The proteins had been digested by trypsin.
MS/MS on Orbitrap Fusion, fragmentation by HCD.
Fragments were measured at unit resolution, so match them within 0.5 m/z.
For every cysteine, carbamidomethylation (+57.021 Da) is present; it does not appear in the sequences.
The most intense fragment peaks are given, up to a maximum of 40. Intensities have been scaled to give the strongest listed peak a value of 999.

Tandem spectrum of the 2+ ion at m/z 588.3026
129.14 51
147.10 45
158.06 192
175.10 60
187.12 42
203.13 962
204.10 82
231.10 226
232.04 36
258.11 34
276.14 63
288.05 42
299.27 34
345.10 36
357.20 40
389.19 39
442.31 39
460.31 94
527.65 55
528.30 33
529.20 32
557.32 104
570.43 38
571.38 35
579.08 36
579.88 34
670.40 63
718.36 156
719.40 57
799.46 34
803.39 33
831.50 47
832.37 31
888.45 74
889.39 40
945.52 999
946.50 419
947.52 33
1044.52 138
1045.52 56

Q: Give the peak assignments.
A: y(1)-H2O = 129.14, y(1) = 147.10, a(2) = 203.13, b(2) = 231.10, y(2)-H2O = 258.11, y(2) = 276.14, b(3) = 288.05, b(4) = 345.10, y(3) = 389.19, y(4)-H2O = 442.31, y(4) = 460.31, y(6) = 718.36, y(6) M+1 = 719.40, y(7) = 831.50, y(7) M+1 = 832.37, y(8) = 888.45, y(8) M+1 = 889.39, y(9) = 945.52, y(9) M+1 = 946.50, y(10) = 1044.52, y(10) M+1 = 1045.52

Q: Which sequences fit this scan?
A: MVGGIEEAIEK [0.99]

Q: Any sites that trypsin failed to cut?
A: No site was missed.